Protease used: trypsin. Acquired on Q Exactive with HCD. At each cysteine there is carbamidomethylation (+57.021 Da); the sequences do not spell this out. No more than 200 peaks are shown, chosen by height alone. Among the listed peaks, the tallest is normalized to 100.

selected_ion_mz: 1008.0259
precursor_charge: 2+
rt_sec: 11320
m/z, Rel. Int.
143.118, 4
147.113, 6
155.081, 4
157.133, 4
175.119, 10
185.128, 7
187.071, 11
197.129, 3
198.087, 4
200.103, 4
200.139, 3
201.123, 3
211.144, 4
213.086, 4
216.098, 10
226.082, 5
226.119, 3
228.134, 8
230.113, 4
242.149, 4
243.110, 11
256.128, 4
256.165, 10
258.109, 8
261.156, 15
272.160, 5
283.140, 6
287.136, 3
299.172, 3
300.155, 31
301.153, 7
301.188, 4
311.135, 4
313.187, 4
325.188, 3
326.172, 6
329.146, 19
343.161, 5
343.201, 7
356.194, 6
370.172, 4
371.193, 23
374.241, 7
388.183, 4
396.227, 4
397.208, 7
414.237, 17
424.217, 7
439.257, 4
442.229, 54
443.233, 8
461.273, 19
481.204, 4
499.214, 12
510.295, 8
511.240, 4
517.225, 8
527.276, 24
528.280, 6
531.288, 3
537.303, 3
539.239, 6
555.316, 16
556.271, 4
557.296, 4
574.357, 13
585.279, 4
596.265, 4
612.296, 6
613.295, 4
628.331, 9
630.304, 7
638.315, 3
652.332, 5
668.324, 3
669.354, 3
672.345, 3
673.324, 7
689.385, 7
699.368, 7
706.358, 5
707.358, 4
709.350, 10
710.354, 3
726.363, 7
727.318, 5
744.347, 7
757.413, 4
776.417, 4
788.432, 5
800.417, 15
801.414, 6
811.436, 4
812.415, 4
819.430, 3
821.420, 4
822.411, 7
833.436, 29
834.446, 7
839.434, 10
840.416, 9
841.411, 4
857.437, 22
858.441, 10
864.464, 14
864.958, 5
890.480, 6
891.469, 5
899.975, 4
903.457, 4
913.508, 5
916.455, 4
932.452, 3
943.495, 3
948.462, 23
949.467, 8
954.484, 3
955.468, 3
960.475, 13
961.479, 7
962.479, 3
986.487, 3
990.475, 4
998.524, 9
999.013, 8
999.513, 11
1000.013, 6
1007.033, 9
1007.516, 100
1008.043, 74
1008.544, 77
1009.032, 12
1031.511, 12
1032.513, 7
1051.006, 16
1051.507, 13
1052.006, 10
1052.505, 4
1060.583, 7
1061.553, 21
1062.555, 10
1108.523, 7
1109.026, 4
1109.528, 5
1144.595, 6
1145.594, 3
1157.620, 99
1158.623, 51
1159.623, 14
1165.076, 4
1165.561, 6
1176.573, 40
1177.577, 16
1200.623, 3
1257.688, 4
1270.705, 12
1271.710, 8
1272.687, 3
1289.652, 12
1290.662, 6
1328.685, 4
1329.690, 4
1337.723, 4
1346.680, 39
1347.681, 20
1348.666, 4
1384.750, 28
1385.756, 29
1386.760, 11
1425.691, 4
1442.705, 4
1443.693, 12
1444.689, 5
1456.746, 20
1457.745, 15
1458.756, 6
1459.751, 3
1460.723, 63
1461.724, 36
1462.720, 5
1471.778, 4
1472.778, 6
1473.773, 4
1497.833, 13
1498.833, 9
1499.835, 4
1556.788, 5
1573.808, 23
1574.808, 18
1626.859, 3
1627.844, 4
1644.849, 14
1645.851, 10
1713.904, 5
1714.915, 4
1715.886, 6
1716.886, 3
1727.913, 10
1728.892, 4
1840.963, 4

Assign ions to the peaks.
y(1) +K 147.113, y(2) +N 261.156, y(3) +L 374.241, y(4) +S 461.273, y(5) +L 574.357, y(6) +D 689.385, y(7) +S 776.417, y(8) +G 833.436, y(9) +D 948.462, y(10) +L 1061.553, y(11) +D 1176.573, y(12) +L 1289.652, y(13) +G 1346.680, y(14) +N 1460.723, y(15) +I 1573.808, y(16) +A 1644.849, y(17) +A 1715.886, b(2) +GE 187.071, b(3) +I 300.155, b(4) +A 371.193, b(5) +A 442.229, b(6) +I 555.316, b(7) +N 669.354, b(10) +GLD 954.484, y(14)-H2O 1442.705, y(14)-NH3 1443.693, y(15)-NH3 1556.788, b(5)-H2O 424.217, b(6)-H2O 537.303, b(7)-NH3 652.332, b(8)-NH3 709.350, a(3) 272.160, a(4) 343.201, a(5) 414.237, precursor-H2O²⁺ 999.013, IA-CO internal 157.133, IA internal 185.128, IN-CO internal 200.139, LS internal 201.123, IN internal 228.134, IAA internal 256.165, AIN internal 299.172, AING internal 356.194, b(5) 13C 443.233, b(8)-NH3 13C 710.354, y(8) 13C 834.446, y(9) 13C 949.467, precursor-H2O²⁺ 13C 999.513, precursor-H2O²⁺ 13C2 1000.013, y(10) 13C 1062.555, y(11) 13C 1177.577, y(12) 13C 1290.662, y(13) 13C 1347.681, y(14)-NH3 13C 1444.689, y(14) 13C 1461.724, y(14) 13C2 1462.720, y(15) 13C 1574.808, y(16) 13C 1645.851, y(17) 13C 1716.886

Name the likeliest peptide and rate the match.
GEIAAINGLDLDGSDLSLNK
Confidence: 0.90
Alternatives: -